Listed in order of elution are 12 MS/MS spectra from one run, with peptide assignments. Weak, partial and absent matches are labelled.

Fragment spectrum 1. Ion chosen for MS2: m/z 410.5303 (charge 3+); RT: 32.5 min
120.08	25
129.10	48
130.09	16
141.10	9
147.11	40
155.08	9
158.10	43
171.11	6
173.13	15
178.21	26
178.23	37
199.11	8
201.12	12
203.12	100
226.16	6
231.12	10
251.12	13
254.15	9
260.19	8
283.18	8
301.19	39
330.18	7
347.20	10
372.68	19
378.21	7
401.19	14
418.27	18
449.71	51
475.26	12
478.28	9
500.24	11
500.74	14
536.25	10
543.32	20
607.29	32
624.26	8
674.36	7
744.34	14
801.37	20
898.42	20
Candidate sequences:
1) GEK[GG]GEQGEPGK (fairly confident)
Calculated mass: 1228.5684 Da
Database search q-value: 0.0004
Protein match: Collagen alpha-5(IV) chain (COL4A5, P29400)
Measured neutral mass: 1228.569 Da
Marked peaks:
* 129.10 = y1-H2O
* 147.11 = y1
* 301.19 = y3
* 801.37 = y8
* 372.68 = y7^2
* 130.09 = y1-NH3
* 401.19 = y8^2
* 744.34 = y7
* 283.18 = y3-H2O

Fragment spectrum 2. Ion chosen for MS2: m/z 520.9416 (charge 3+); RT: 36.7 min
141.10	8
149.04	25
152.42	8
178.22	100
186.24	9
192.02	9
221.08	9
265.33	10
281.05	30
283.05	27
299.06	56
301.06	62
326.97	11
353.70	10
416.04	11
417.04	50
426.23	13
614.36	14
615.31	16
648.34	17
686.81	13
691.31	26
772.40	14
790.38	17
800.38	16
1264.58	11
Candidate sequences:
1) LRETDANLGK[GG]SSR (fairly confident)
Calculated mass: 1559.8016 Da
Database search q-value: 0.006
Protein match: Vesicle transport through interaction with t-SNAREs homolog 1A (VTI1A, Q96AJ9)
Measured neutral mass: 1559.803 Da
Marked peaks:
* 648.34 = y5
* 615.31 = b5
* 800.38 = b7

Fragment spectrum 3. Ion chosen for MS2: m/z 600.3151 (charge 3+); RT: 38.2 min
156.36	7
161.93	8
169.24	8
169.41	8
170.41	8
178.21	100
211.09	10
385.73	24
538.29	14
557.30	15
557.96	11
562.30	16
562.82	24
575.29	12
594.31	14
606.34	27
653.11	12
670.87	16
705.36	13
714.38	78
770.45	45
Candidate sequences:
1) [Acetyl]-SK[GG]SESPKEPEQLRK (fairly confident)
Calculated mass: 1797.9221 Da
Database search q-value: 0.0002
Measured neutral mass: 1797.923 Da
Marked peaks:
* 714.38 = y12^2
* 770.45 = y6
* 606.34 = y10^2
* 385.73 = y6^2
* 562.82 = y9^2
* 670.87 = y11^2
* 557.30 = y13^3
* 594.31 = precursor-H2O^3
* 705.36 = y12-H2O^2

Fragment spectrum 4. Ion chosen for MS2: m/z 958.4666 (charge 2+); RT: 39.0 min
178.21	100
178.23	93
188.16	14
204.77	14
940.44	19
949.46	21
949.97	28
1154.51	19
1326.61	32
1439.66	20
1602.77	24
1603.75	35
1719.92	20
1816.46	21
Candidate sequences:
1) AK[GG]YLATSQPRPDSSGSH (fairly confident)
Calculated mass: 1914.9184 Da
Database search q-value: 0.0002
Protein match: Protein tweety homolog 3 (TTYH3, Q9C0H2)
Measured neutral mass: 1914.919 Da
Marked peaks:
* 1326.61 = y13
* 949.97 = precursor-NH3^2
* 1602.77 = y15
* 949.46 = precursor-H2O^2
* 1439.66 = y14
* 1154.51 = y11

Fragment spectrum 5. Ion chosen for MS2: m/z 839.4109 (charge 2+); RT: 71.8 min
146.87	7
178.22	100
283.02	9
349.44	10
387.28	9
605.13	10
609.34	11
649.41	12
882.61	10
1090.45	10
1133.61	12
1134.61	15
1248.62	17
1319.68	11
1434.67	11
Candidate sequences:
1) SGVDADSSYFK[GG]IFK (fairly confident)
2) SGVDADSSYFKIFK[GG] (doubtful)
Calculated mass: 1676.8046 Da
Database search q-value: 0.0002
Protein match: Dehydrogenase/reductase SDR family member 7 (DHRS7, Q9Y394)
Measured neutral mass: 1676.807 Da
Marked peaks, assuming the first:
* 1248.62 = y9
* 649.41 = y4
* 1133.61 = y8
* 1434.67 = y11
* 1319.68 = y10

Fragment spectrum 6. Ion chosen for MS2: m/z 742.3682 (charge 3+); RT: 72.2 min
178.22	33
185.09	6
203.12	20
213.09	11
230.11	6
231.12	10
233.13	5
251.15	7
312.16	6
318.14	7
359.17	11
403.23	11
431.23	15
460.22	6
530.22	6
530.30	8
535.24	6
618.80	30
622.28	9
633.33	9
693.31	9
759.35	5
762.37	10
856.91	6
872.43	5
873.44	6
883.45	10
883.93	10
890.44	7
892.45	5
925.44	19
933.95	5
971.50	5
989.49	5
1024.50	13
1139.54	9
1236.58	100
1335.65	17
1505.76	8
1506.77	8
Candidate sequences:
1) MVQTPYGIVPDVYEK[GG]ESR (confident)
Calculated mass: 2224.0834 Da
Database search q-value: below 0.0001
Protein match: Dual specificity protein phosphatase 14 (DUSP14, O95147)
Measured neutral mass: 2224.083 Da
Marked peaks:
* 1236.58 = y9
* 618.80 = y9^2
* 203.12 = a2
* 925.44 = y6
* 1335.65 = y10
* 431.23 = int PYGI
* 1024.50 = y7
* 213.09 = int PD
* 359.17 = b3
* 762.37 = y5
* 883.45 = y14^2
* 231.12 = b2
* 633.33 = y4
* 1139.54 = y8
* 1506.77 = y12+i
* 530.30 = int PYGIV
* 1505.76 = y12
* 318.14 = int PYG
* 890.44 = b8
* 312.16 = int VPD
* 460.22 = b4
* 185.09 = int PD-CO
* 230.11 = int QT
* 873.44 = b8-H2O+i
* 971.50 = b9-H2O
* 989.49 = y16-NH3^2
* 872.43 = b8-H2O
* 759.35 = b7-H2O

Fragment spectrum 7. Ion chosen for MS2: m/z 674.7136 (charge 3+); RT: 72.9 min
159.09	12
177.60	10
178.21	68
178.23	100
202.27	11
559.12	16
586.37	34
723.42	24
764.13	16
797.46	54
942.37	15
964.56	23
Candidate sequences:
1) K[GG]WTTLNSLQLHGLQLR (fairly confident)
Calculated mass: 2021.1170 Da
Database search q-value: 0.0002
Protein match: RNA cytosine C(5)-methyltransferase NSUN2 (NSUN2, Q08J23)
Measured neutral mass: 2021.119 Da
Marked peaks:
* 797.46 = y14^2
* 586.37 = y5
* 723.42 = y6
* 964.56 = y8
* 159.09 = imm W

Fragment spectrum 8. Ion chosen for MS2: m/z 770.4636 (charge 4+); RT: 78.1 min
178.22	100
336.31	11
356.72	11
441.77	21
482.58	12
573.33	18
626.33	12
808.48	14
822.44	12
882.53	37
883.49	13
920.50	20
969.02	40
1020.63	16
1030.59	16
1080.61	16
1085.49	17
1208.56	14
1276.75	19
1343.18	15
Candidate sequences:
1) IKGPNAVQLVK[GG]TTPLKPSPLPVIPDTIK (doubtful)
2) IKGPNAVQLVKTTPLK[GG]PSPLPVIPDTIK (doubtful)
Measured neutral mass: 3077.825 Da
Marked peaks, assuming the first:
* 882.53 = y8
* 441.77 = y8^2
* 1276.75 = y12
* 573.33 = y5
* 1020.63 = b10
* 808.48 = b8

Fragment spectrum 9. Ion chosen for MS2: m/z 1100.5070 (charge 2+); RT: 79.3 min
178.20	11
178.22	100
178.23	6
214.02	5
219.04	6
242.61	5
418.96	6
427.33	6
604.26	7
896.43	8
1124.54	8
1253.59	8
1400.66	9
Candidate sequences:
1) DK[GG]NEQAFEEVFQNANFR (fairly confident)
Calculated mass: 2198.9981 Da
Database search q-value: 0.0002
Protein match: Replication protein A 70 kDa DNA-binding subunit (RPA1, P27694)
Measured neutral mass: 2198.999 Da
Marked peaks:
* 1400.66 = y11
* 1253.59 = y10
* 1124.54 = y9
* 896.43 = y7

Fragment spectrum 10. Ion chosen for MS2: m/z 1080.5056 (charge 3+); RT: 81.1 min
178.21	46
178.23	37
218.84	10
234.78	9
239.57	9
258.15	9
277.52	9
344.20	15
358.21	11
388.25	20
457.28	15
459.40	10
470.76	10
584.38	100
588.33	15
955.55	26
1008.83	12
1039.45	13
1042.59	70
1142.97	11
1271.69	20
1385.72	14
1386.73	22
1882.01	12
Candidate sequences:
1) VPFIMC[Carbamidomethyl]C[Carbamidomethyl]GGK[GG]SSEDATDDISSGNIPVLQK (fairly confident)
Calculated mass: 3238.4944 Da
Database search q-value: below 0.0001
Protein match: E3 ubiquitin-protein ligase MIB1 (MIB1, Q86YT6)
Measured neutral mass: 3238.495 Da
Marked peaks:
* 584.38 = y5
* 1042.59 = y10
* 955.55 = y9
* 1386.73 = y13+i
* 388.25 = y3
* 344.20 = b3
* 588.33 = b5
* 457.28 = b4
* 1385.72 = y13
* 358.21 = int PFI
* 1142.97 = b20^2
* 258.15 = y2-NH3

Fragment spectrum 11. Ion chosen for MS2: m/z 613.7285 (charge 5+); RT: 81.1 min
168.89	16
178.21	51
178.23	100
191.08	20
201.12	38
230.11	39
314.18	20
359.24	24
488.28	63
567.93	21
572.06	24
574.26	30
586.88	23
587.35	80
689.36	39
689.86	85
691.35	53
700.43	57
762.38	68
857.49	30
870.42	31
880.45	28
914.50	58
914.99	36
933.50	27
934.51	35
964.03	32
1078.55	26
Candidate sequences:
1) KTC[Carbamidomethyl]TTVAFTQVNSEDK[GG]GALAKLVEAIR (tentative)
2) KTC[Carbamidomethyl]TTVAFTQVNSEDKGALAK[GG]LVEAIR (doubtful)
Protein match: Large ribosomal subunit protein eL8 (RPL7A, P62424)
Measured neutral mass: 3063.606 Da
Marked peaks, assuming the first:
* 587.35 = y5
* 762.38 = b7
* 488.28 = y4
* 914.50 = y16^2
* 700.43 = y6
* 691.35 = b6
* 230.11 = int TQ
* 201.12 = int TV
* 964.03 = y17^2
* 574.26 = b5-H2O
* 857.49 = y15^2
* 359.24 = y3

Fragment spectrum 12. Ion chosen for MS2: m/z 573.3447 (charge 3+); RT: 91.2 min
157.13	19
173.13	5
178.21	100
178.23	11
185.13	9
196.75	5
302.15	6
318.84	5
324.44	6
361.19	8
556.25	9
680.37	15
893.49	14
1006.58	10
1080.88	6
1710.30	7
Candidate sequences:
1) ALSLLTLLNVYQK[GG]K (fairly confident)
2) ALSLLTLLNVYQKK[GG] (doubtful)
Calculated mass: 1717.0138 Da
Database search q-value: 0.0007
Protein match: Protein TASOR (TASOR, Q9UK61)
Measured neutral mass: 1717.012 Da
Marked peaks, assuming the first:
* 157.13 = a2
* 680.37 = y4
* 893.49 = y6
* 1006.58 = y7
* 185.13 = b2

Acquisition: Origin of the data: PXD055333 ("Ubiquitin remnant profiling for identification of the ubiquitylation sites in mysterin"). Biological source: Homo sapiens. Recorded for this sample: strain: HEK293T; material: cells; genotype: mysterin RZ finger mutant (H4509A) overexpression; extract: K-ε-GG ubiquitin remnant peptide enrichment. The proteins underwent trypsin digestion. MS2 spectra: HCD, acquired on Orbitrap Fusion Lumos.